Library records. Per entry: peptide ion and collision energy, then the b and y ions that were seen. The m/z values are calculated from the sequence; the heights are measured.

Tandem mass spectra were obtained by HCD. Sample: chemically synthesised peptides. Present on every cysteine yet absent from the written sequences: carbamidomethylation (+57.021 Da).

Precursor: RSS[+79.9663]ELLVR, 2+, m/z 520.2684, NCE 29
175.119|100.0 = y1
244.140|23.0 = b2
274.187|19.0 = y2
387.271|27.0 = y3
500.355|28.0 = y4
629.398|47.0 = y5
653.265|23.0 = b5
766.349|27.0 = b6
796.396|13.0 = y6
865.418|29.0 = b7

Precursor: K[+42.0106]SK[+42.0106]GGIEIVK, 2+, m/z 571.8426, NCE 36
147.113|69.0 = y1
246.181|60.0 = y2
258.145|39.0 = b2
359.265|27.0 = y3
392.714|3.0 = b7 2+
428.250|31.0 = b3
443.274|11.0 = y8 2+
485.272|18.0 = b4
486.790|3.0 = y9 2+
488.308|31.0 = y4
542.293|12.0 = b5
601.392|6.0 = y5
655.377|15.0 = b6
658.413|19.0 = y6
715.435|100.0 = y7
784.420|30.0 = b7
885.540|62.0 = y8
897.504|6.0 = b8
972.572|78.0 = y9

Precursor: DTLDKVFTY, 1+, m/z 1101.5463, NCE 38
182.081|7.0 = y1
217.082|100.0 = b2
283.129|10.5 = y2
330.166|30.2 = b3
445.193|50.0 = b4
573.288|10.5 = b5
672.356|68.6 = b6
819.425|5.8 = b7

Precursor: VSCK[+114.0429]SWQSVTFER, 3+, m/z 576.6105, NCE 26
175.119|5.0 = y1
187.108|25.0 = b2
276.642|3.0 = y4 2+
304.162|3.0 = y2
431.697|9.0 = b6 2+
433.722|3.0 = y7 2+
451.230|14.0 = y3
495.727|9.0 = b7 2+
539.243|10.0 = b8 2+
552.278|81.0 = y4
589.276|8.0 = b4
651.346|30.0 = y5
676.308|12.0 = b5
691.347|10.0 = y10 2+
738.378|100.0 = y6
771.362|29.0 = y11 2+
814.878|28.0 = y12 2+
862.388|8.0 = b6
866.437|25.0 = y7
990.446|5.0 = b7
1052.516|5.0 = y8
1077.478|6.0 = b8

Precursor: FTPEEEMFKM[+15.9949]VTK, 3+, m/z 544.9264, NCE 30
147.113|12.0 = y1
248.160|11.0 = y2
249.123|29.0 = b2
347.229|3.0 = y3
494.264|5.0 = y4
515.259|1.0 = y8 2+
579.780|11.0 = y9 2+
622.359|6.0 = y5
644.302|14.0 = y10 2+
692.828|100.0 = y11 2+
743.352|6.0 = y12 2+
769.428|9.0 = y6
900.468|7.0 = y7
1029.511|5.0 = y8
1158.553|7.0 = y9
1287.596|3.0 = y10

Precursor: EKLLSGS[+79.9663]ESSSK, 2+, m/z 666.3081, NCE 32
147.113|33.0 = y1
234.145|17.0 = y2
258.145|41.0 = b2
321.177|18.0 = y3
371.229|100.0 = b3
408.209|24.0 = y4
484.313|22.0 = b4
537.251|16.0 = y5
571.345|4.0 = b5
601.787|14.0 = y11 2+
704.250|5.0 = y6
761.271|7.0 = y7
848.303|71.0 = y8
961.387|59.0 = y9
1074.471|40.0 = y10

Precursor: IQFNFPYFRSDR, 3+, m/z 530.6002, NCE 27
175.119|3.0 = y1
242.150|15.0 = b2
389.218|1.0 = b3
470.735|9.0 = y7 2+
544.270|6.0 = y8 2+
601.291|14.0 = y9 2+
674.825|100.0 = y10 2+
738.855|23.0 = y11 2+